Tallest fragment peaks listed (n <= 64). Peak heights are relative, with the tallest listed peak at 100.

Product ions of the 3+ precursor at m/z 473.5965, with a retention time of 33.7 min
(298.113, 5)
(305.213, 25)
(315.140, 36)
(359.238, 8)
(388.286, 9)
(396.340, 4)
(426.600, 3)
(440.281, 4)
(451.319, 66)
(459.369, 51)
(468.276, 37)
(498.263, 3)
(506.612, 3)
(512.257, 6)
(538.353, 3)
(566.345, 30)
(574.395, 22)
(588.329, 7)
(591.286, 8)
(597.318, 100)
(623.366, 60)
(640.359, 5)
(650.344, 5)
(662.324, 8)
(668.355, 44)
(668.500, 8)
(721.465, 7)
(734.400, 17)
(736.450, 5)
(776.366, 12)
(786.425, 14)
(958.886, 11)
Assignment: [+304.2071]-YEAQGDK[+304.2071]
Estimated confidence: 99%
Other contenders: n/a
Bonds covered: 6 of 6
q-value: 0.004
From protein: Vacuolar protein sorting-associated protein 4B (VPS4B, O75351)
Position in protein: 47-53
Protein's organism: Homo sapiens
Measured neutral mass: 1417.768 Da
Stretches of unproven order: none
Peak labels:
451.32: y1 +K[+304.2071]
566.35: y2 +D
623.37: y3 +G
468.28: b1 +[+304.2071]-Y
597.32: b2 +E
668.36: b3 +A
734.40: y4-17
650.34: b3-18
440.28: a1
640.36: a3
305.21: whole tag

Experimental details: The material is from Homo sapiens. Experimental condition: run type: fraction series; extract: whole proteome (no phospho-enrichment); tmt channels: vehicle (DMSO) or ALK inhibitor (AL1), monoculture or coculture with fibroblasts, 4 replicates each; fraction: 10. For digestion, trypsin was used. The instrument used was Q Exactive.